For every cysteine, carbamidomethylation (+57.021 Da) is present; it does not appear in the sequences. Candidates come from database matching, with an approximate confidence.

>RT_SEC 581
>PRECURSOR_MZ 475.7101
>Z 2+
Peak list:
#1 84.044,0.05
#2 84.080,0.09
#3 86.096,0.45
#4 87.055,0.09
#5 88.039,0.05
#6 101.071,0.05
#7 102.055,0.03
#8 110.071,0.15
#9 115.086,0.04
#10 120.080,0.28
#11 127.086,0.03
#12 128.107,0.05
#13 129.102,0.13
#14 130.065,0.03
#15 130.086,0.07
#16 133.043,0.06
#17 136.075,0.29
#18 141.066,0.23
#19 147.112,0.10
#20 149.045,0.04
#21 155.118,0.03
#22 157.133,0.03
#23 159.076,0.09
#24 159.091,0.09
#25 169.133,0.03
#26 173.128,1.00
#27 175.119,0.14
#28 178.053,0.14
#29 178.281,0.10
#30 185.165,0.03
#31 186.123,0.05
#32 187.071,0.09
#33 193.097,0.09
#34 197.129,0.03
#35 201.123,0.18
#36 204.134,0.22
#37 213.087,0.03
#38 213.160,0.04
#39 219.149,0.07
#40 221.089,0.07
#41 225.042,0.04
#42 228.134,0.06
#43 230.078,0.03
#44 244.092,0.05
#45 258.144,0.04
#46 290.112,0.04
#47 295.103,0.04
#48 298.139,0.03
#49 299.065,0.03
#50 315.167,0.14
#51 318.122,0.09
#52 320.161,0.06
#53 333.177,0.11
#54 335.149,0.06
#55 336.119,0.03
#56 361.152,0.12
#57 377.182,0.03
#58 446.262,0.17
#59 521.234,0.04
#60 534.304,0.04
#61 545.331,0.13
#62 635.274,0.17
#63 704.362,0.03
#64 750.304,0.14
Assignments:
y1+ +R 175.119
y2+ +C 335.149
y3+ +W 521.234
y4+ +N 635.274
y5+ +D 750.304
b2+ +SI 201.123
y2-NH3+ 318.122
b3-H2O+ 298.139
a2+ 173.128
imm(L/I) 86.096
imm(N) 87.055
imm(D) 88.039
imm(C(cam)) 133.043
imm(W) 159.091
Proposed peptide: SIDNWCR
Assignment confidence: high
Chemical formula: C39H59N13O13S | Theoretical neutral mass: 949.4076 Da | Error: -2.1 ppm | Share of listed intensity explained: 39% | Taxon: Homo sapiens | Residues whose order the peaks leave open: S1-I2

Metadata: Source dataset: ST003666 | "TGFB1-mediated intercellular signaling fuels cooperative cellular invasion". Sample source (organism): Homo sapiens. Sample details: material: conditioned medium; strain: leader subpopulation. Digestion was done with trypsin. How were the spectra acquired? On Thermo Orbitrap Fusion Lumos Tribrid, using HCD.